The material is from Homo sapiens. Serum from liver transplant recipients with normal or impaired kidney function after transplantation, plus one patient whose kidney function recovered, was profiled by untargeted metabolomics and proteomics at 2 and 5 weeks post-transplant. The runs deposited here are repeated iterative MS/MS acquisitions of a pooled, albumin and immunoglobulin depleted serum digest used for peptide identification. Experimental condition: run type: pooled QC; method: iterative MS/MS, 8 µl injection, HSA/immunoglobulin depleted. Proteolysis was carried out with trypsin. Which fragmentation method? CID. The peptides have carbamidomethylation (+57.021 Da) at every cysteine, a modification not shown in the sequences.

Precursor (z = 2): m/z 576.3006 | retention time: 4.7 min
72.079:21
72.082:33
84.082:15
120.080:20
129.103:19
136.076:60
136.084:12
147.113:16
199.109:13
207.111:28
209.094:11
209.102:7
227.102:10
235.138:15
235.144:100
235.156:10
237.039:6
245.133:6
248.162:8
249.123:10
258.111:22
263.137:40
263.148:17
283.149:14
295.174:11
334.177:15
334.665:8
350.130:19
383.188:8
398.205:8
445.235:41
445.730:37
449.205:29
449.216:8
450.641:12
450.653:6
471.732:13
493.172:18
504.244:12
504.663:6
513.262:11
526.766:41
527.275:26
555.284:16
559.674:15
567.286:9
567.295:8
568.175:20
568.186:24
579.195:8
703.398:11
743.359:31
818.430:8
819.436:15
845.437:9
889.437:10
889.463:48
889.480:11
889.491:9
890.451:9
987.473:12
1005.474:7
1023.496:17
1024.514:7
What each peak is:
| m/z | ion |
|---|---|
| 72.082 | imm. V |
| 84.082 | imm. K-NH3 |
| 129.103 | y1-H2O |
| 136.076 | imm. Y |
| 147.113 | y1 |
| 199.109 | PE-CO internal |
| 209.094 | PE-H2O internal |
| 227.102 | PE internal |
| 235.144 | a2 |
| 248.162 | y2 |
| 263.137 | b2 |
| 334.177 | b3 |
| 445.235 | y8^2 |
| 449.205 | b4 |
| 526.766 | y9^2 |
| 567.295 | p-H2O^2 |
| 703.398 | y6 |
| 818.430 | y7 |
| 889.463 | y8 |
| 987.473 | b9-H2O |
Proposed sequence: VYADKPETTK
Assignment confidence: 99%
Other possibilities: none found
Intensity explained: 47% | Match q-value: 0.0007 | Taxon: Homo sapiens | Neutral mass: 1150.587 Da | Termini: one end was not made by the enzyme | Order not fixed by the main ion series: K5-T8